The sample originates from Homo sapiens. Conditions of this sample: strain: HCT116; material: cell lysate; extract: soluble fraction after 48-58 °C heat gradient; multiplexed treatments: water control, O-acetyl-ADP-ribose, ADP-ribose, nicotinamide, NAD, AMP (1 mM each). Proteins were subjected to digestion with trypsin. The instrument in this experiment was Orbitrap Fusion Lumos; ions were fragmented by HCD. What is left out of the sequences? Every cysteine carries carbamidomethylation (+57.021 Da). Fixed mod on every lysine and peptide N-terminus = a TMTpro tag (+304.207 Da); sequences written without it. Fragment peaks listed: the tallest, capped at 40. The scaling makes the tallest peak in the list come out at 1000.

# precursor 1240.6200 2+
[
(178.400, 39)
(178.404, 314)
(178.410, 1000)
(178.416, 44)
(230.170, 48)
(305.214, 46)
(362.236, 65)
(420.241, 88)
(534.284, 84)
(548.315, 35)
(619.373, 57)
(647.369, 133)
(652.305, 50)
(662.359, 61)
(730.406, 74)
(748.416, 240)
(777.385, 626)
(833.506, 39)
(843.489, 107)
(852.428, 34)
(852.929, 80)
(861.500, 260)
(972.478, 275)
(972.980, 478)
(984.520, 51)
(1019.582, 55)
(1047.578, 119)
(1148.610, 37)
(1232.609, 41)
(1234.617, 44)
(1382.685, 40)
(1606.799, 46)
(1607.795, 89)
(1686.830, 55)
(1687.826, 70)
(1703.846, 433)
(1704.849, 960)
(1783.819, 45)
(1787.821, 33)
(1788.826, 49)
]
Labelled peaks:
  984.520 y10
  1234.617 y12
  1606.799 y15
  1703.846 y16
  852.428 y16 2+
  362.236 b1
  548.315 b2
  662.359 b3
  777.385 b4
  1686.830 y16-NH3
  305.214 whole tag
  1687.826 y16-NH3 isotope
Ranked matches:
1) GWNDPPQFSYGLQTQAGGPR (high, 90%)
Mods: only the fixed ones
Mass error: +2.0 ppm
Explained intensity: 24%
Taxon: Homo sapiens
Neutral mass: 2479.225 Da